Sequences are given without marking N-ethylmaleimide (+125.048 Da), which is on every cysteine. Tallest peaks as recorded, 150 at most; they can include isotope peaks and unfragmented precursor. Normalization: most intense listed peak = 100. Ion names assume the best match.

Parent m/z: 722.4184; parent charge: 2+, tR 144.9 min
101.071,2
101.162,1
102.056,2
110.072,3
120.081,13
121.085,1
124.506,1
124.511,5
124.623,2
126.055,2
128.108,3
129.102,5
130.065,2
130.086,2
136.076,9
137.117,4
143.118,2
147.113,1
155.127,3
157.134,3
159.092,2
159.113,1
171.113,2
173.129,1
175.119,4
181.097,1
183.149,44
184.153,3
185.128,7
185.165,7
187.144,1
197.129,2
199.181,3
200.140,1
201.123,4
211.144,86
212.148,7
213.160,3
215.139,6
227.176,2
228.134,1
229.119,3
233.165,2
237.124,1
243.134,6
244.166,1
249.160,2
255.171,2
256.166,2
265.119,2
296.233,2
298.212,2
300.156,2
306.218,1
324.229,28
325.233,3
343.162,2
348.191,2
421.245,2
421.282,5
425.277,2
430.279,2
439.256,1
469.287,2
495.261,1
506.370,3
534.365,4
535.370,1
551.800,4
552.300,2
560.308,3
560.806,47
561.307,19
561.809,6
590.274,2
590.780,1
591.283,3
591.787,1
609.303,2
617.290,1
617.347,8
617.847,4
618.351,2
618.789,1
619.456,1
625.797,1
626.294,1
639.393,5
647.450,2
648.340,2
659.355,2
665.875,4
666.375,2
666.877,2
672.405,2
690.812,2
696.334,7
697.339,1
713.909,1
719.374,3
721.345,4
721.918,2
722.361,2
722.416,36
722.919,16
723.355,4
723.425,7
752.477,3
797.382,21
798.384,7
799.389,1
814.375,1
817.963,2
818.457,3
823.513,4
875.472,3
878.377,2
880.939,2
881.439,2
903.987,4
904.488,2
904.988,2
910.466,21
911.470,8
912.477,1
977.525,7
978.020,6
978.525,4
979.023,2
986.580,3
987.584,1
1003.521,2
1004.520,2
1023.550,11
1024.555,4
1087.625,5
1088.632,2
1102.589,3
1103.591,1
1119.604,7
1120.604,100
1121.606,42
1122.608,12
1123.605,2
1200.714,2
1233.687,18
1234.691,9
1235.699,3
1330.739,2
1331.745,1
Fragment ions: [(185.13, "y1"), (348.19, "y2"), (495.26, "y3"), (609.30, "y4"), (696.33, "y5"), (797.38, "y6"), (910.47, "y7"), (1023.55, "y8"), (1120.60, "y9"), (560.81, "y9²⁺"), (1233.69, "y10"), (617.35, "y10²⁺"), (1330.74, "y11"), (665.88, "y11²⁺"), (211.14, "b2"), (324.23, "b3"), (421.28, "b4"), (534.37, "b5"), (647.45, "b6"), (1102.59, "y9-H2O"), (551.80, "y9-H2O²⁺"), (306.22, "b3-H2O"), (183.15, "a2"), (296.23, "a3"), (506.37, "a5"), (619.46, "a6"), (713.91, "p-NH3²⁺"), (722.42, "p²⁺"), (187.14, "LT-CO internal"), (197.13, "LT-H2O internal"), (199.18, "LL-CO internal"), (215.14, "LT internal"), (227.18, "LL internal"), (425.28, "PLLT internal"), (120.08, "imm F"), (136.08, "imm Y"), (121.09, "imm F isotope"), (184.15, "a2 isotope"), (212.15, "b2 isotope"), (325.23, "b3 isotope"), (535.37, "b5 isotope"), (552.30, "y9-H2O²⁺ isotope"), (561.31, "y9²⁺ isotope"), (561.81, "y9²⁺ 2nd isotope"), (617.85, "y10²⁺ isotope"), (618.35, "y10²⁺ 2nd isotope"), (666.38, "y11²⁺ isotope"), (666.88, "y11²⁺ 2nd isotope"), (697.34, "y5 isotope"), (722.92, "p²⁺ isotope"), (723.43, "p²⁺ 2nd isotope"), (798.38, "y6 isotope"), (799.39, "y6 2nd isotope"), (911.47, "y7 isotope"), (912.48, "y7 2nd isotope"), (1024.56, "y8 isotope"), (1103.59, "y9-H2O isotope"), (1121.61, "y9 isotope"), (1122.61, "y9 2nd isotope"), (1123.61, "y9 3rd isotope"), (1234.69, "y10 isotope"), (1235.70, "y10 2nd isotope"), (1331.75, "y11 isotope")]
Sequences that fit:
  LPLPLLTSNFYR[Label:13C(6)15N(4)] | 0.99
Modified residues: a heavy SILAC label on R12
Elemental formula: C63[13C]6H108N12[15N]4O17
Theoretical neutral mass: 1442.8161 Da
Precursor mass error: +4.3 ppm
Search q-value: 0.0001
Protein: Ligatin (eIF2D, Q9GU72)
Taxon: Drosophila melanogaster
Residues the ladder does not order: none

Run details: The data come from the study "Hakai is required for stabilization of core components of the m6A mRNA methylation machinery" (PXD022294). Sample: Drosophila melanogaster. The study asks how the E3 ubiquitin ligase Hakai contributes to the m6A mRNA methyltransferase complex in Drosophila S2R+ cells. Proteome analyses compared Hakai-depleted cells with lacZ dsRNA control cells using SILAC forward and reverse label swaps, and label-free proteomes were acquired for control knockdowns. The enzyme used for digestion was trypsin. These are HCD spectra acquired on Q Exactive Plus.